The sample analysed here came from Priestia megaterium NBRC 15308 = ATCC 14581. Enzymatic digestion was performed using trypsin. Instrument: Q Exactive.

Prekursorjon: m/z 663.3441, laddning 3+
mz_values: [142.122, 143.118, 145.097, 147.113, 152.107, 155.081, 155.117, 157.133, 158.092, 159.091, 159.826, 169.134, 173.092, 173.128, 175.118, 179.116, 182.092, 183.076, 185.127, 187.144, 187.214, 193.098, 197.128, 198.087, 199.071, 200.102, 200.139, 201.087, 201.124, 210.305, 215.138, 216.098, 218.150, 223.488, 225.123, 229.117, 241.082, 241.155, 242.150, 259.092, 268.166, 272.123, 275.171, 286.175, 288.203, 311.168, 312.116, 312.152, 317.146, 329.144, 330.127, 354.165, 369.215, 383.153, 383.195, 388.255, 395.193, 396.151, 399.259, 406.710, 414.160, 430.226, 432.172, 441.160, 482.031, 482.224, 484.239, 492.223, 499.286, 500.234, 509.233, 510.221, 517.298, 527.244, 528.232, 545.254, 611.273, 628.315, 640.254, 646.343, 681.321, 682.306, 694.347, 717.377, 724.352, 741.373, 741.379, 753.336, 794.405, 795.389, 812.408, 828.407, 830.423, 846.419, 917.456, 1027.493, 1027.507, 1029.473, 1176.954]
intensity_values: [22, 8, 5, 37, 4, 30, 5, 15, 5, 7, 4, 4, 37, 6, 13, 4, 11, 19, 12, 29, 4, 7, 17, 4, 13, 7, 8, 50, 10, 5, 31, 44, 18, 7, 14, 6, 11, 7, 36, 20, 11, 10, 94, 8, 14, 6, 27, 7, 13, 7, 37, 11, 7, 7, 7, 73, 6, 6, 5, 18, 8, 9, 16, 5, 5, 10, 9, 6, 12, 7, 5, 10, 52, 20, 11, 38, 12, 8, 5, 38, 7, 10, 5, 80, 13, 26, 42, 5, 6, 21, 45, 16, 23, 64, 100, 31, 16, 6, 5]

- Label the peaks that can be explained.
  147.113 -> y1+ +K | 218.150 -> y2+ +A | 275.171 -> y3+ +G | 388.255 -> y4+ +L | 517.298 -> y5+ +E | 646.343 -> y6+ +E | 717.377 -> y7+ +A | 846.419 -> y8+ +E | 917.456 -> y9+ +A | 215.138 -> b2+ +LT | 430.226 -> b4+ +NT | 545.254 -> b5+ +D | 830.423 -> b8+ +ITA | 200.139 -> y2-H2O+ | 201.124 -> y2-NH3+ | 499.286 -> y5-H2O+ | 828.407 -> y8-H2O+ | 1027.507 -> y10-H2O+ | 197.128 -> b2-H2O+ | 311.168 -> b3-H2O+ | 312.152 -> b3-NH3+ | 527.244 -> b5-H2O+ | 528.232 -> b5-NH3+ | 741.379 -> b7-H2O+ | 812.408 -> b8-H2O+ | 187.144 -> a2+ | 145.097 -> internal TA-CO | 155.081 -> internal TA-H2O | 157.133 -> internal AL-CO | 173.092 -> internal TA | 183.076 -> internal AE-H2O | 185.127 -> internal AL | 198.087 -> internal TN-H2O | 200.102 -> internal QA | 201.087 -> internal AE | 216.098 -> internal TN | 229.117 -> internal DI | 241.082 -> internal EE-H2O | 242.150 -> internal LQ | 259.092 -> internal EE | 268.166 -> internal ITA-H2O | 272.123 -> internal AEA | 286.175 -> internal ITA | 312.116 -> internal EAE-H2O | 317.146 -> internal TNT | 329.144 -> internal QAE | 330.127 -> internal EAE | 399.259 -> internal ITAL | 432.172 -> internal TNTD

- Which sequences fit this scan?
  LTNTDITALQAEAEELGAK
Match probability: 0.99

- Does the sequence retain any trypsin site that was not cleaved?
  Missed cleavages: none.

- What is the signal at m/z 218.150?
  The ion y2+ gives the peak at m/z 218.150; it corresponds to the last 2 residues (AK), charge 1+.